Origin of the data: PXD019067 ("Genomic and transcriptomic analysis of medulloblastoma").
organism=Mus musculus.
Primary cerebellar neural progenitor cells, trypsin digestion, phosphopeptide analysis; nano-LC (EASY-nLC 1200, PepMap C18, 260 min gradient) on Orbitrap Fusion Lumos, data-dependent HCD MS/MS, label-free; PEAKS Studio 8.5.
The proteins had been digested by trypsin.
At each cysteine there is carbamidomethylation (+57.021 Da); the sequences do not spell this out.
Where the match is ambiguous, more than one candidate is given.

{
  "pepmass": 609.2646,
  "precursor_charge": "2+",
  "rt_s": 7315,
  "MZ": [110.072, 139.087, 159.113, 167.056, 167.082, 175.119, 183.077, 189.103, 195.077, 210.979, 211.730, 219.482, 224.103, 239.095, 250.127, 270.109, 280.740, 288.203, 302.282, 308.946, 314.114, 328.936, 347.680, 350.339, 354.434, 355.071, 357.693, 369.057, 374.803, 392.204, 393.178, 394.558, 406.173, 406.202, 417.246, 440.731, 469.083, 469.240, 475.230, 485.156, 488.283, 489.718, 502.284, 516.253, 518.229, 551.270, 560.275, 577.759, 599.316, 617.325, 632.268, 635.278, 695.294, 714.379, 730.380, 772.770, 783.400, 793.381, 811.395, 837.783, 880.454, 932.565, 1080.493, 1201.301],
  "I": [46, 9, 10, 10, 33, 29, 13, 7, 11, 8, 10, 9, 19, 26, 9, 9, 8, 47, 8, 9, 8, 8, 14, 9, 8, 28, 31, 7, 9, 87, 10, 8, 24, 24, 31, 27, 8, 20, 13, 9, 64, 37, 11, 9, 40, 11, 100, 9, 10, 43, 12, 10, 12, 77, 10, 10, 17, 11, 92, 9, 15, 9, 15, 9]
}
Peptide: [Gln->pyro-Glu]-QAGPS[Phospho]PEAELR
Assignment confidence: secure
Calculated monoisotopic mass: 1216.5125 Da
Error: +1.7 ppm
Matched intensity: 53%
Protein: Ribosome biogenesis regulatory protein homolog (Rrs1, Q9CYH6)
Position in protein: 52-62
Taxon: Mus musculus
Peak identities: y(1)+ (175.12) | y(2)+ (288.20) | y(3)+ (417.25) | y(4)+ (488.28) | y(5)+ (617.33) | y(6)+ (714.38) | y(6)++ (357.69) | y(8)++ (489.72) | y(9)++ (518.23) | b(2)+ (183.08) | y(5)-H2O+ (599.32) | y(7)-H3PO4+ (783.40) | y(7)-H3PO4++ (392.20) | y(8)-H3PO4+ (880.45) | y(8)-H3PO4++ (440.73) | y(9)-H3PO4++ (469.24) | b(5)-H3PO4+ (406.17) | b(7)-H3PO4+ (632.27) | precursor-H3PO4++ (560.28)